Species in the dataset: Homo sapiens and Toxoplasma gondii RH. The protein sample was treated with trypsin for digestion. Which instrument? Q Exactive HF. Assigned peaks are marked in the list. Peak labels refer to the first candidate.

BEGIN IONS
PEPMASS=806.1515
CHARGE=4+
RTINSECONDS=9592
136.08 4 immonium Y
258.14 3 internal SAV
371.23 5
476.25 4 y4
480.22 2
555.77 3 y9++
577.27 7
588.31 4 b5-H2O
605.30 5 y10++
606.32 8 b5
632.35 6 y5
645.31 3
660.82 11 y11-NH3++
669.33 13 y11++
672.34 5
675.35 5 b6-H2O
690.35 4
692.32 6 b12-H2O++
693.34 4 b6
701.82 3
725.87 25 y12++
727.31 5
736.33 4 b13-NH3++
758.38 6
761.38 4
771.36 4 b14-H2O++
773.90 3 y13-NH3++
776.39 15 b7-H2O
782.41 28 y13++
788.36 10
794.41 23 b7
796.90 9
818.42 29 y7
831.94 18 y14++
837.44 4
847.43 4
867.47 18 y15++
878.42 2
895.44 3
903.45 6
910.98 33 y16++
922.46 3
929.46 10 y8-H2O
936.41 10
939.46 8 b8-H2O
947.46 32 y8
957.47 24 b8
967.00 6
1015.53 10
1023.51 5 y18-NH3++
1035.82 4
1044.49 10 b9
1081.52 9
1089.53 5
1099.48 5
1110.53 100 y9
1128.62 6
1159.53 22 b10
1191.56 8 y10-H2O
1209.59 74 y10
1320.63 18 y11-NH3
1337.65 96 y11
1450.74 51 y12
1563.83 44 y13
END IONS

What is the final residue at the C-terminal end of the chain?
Lysine (K).

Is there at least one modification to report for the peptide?
No, there is none to report.

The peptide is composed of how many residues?
The peptide has 28 residues.

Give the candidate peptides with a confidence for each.
KTQTFSTYSDNQSAVLIQVYEGERPMTK [99%]